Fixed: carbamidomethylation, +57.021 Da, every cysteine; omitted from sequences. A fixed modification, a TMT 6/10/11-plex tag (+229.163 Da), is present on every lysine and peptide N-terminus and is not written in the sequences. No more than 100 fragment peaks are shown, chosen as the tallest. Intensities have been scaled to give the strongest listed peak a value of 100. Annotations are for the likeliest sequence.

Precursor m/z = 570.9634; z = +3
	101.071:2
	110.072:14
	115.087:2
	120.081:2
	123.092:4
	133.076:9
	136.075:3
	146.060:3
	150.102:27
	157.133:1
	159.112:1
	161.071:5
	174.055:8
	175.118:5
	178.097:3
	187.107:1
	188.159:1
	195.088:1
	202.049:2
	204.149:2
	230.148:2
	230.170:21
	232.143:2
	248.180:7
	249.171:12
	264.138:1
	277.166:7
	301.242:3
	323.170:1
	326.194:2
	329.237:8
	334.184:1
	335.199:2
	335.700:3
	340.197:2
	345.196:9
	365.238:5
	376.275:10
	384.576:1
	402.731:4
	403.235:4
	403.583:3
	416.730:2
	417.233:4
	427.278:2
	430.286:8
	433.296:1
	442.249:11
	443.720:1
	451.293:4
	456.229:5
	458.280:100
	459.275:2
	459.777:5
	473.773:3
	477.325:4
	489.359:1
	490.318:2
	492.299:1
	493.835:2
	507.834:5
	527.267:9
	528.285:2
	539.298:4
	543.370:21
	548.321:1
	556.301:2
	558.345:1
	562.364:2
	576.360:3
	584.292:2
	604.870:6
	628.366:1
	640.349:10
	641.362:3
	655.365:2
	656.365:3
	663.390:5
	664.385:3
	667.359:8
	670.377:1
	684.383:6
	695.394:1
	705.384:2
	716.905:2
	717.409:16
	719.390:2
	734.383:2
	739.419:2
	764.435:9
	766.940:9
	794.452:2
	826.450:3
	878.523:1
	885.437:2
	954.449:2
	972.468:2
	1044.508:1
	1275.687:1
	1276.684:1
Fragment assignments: 175.118: y_1, 456.229: y_4, 527.267: y_5, 264.138: y_5²⁺, 640.349: y_6, 739.419: y_7, 826.450: y_8, 1044.508: y_9, 345.196: b_1, 442.249: b_2, 539.298: b_3, 667.359: b_4, 972.468: b_6, 954.449: b_6-H2O, 101.071: immonium Q, 110.072: immonium H, 230.170: tag ion
Interpretation: DPPQW[Dioxidation]SVLAGHSR (high, 90%)
Mods: dioxidation on W5
Mass error: -0.3 ppm
Intensity explained: 21%
Cleavages seen: 10 of 12
Species: Gallus gallus
Neutral mass: 1709.868 Da

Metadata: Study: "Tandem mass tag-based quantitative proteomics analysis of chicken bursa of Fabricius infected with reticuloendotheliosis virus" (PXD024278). Derived from Gallus gallus. Digest: trypsin. The instrument in this experiment was Q Exactive Plus; ions were fragmented by HCD.